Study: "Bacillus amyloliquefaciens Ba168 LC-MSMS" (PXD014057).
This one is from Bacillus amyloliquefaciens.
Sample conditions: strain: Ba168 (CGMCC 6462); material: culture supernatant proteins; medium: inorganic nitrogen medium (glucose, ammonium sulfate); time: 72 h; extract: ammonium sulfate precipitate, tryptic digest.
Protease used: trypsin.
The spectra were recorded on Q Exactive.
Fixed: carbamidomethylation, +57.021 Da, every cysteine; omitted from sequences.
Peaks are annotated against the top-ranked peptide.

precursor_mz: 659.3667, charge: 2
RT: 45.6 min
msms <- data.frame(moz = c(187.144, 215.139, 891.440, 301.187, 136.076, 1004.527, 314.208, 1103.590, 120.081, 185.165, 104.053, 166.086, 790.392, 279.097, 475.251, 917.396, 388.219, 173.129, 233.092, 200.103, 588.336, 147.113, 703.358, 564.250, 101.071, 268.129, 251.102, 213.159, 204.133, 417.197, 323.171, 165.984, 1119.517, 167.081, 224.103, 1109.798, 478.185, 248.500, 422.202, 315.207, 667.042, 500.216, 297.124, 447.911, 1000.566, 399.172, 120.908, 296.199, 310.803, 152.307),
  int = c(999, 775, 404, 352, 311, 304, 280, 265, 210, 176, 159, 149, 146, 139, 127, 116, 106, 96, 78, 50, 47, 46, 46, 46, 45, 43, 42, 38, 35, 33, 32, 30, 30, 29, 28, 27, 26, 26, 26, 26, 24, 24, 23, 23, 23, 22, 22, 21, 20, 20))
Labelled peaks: y(1) +K at 147.113 | y(2) +G at 204.133 | y(3) +P at 301.187 | y(4) +S at 388.219 | y(5) +S at 475.251 | y(6) +I at 588.336 | y(7) +D at 703.358 | y(8) +S at 790.392 | y(9) +T at 891.440 | y(10) +I at 1004.527 | y(11) +V at 1103.590 | b(2) +TI at 215.139 | b(3) +V at 314.208 | b(3)-H2O at 296.199 | a(2) at 187.144 | IV-CO internal at 185.165 | IV internal at 213.159 | ITSD internal at 417.197
Proposed sequence: TIVITSDISSPGK - 99%
Error: +0.1 ppm; Bonds covered: 11 of 12; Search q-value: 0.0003; Protein: Pectate lyase (PV946_07735, A0AAP4DHS4); Residues whose order the peaks leave open: T1-I2